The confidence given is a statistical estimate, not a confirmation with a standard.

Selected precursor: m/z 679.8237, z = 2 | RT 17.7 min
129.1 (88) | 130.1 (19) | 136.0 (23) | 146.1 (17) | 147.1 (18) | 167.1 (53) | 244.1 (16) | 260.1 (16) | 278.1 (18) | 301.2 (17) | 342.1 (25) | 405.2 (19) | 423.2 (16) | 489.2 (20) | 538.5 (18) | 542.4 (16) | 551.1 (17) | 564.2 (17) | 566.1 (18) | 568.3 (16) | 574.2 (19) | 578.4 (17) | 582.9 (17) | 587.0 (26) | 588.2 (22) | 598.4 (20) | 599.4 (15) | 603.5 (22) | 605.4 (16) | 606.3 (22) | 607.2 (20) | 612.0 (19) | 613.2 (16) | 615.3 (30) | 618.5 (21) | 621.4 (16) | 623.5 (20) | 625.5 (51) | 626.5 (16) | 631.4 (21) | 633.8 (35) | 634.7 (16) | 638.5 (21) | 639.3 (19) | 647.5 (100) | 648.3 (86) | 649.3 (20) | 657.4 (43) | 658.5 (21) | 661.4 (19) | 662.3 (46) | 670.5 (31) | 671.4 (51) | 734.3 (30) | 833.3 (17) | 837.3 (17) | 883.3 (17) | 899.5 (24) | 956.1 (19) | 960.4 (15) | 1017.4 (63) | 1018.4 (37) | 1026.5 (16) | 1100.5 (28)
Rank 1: H(+57.02)M(+15.99)GPTSSVSTGPK 60%; alternatively (+57.02)-HM(+15.99)GPTSSVSTGPK 30%
Too few site-determining ions to place the modification firmly.
Source protein: MAM and LDL-receptor class A domain-containing protein 1-like (A0A913XHN7)
Species: Exaiptasia diaphana
Measured neutral mass: 1357.633 Da
Annotated peaks, assuming the first:
mz,ion
129.1,y1-18
1017.4,y11
167.1,a1
1018.4,y11 iso1
670.5,precursor-18(2+)
342.1,b2
588.2,y6
489.2,y5
147.1,y1
301.2,y3
582.9,y12(2+)
244.1,y2
960.4,y10

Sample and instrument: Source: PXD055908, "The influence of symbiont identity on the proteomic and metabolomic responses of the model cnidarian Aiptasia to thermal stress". organism=Exaiptasia diaphana. Sample details: material: host tissue fraction (symbionts removed). Digestion protease: trypsin. Fragmentation by HCD; spectra measured on Orbitrap Fusion Lumos. Fragment masses are of low resolution, good to about 0.5 m/z.